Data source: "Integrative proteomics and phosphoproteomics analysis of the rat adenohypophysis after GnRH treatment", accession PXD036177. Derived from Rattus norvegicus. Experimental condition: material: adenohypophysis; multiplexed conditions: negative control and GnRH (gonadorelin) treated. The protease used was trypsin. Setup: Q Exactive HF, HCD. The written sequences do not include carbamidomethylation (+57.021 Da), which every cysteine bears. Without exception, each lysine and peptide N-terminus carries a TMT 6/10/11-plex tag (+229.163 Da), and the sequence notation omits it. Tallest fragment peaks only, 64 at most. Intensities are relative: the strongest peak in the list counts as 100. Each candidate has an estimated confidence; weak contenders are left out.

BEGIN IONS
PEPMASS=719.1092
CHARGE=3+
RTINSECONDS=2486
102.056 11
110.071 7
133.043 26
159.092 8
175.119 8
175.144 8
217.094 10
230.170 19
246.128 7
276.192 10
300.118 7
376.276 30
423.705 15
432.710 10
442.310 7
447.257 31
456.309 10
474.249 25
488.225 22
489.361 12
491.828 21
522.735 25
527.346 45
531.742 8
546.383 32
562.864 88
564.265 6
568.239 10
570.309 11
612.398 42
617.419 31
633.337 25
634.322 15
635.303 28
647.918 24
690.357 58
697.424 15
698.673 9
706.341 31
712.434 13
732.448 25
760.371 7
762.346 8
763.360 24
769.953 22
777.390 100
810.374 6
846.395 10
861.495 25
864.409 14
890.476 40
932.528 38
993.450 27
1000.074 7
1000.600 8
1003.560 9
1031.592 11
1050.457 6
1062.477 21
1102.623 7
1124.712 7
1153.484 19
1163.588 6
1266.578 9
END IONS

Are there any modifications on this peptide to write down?
None.

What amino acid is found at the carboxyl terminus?
K (lysine).

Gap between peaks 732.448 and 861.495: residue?
They sit 129.047 apart, and that matches glutamate (E) (residue mass 129.043).

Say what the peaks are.
376.276 y1, 489.361 y2, 546.383 y3, 617.419 y4, 732.448 y5, 861.495 y6, 932.528 y7, 1031.592 y8, 1102.623 y9, 456.309 b5^2, 491.828 b6^2, 527.346 b7^2, 1124.712 b8, 562.864 b8^2, 612.398 b9^2, 647.918 b10^2, 712.434 b11^2, 769.953 b12^2, 102.056 immonium E, 230.170 whole tag

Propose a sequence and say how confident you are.
KAPGVAAAVAEDAGLK (confident, 99%)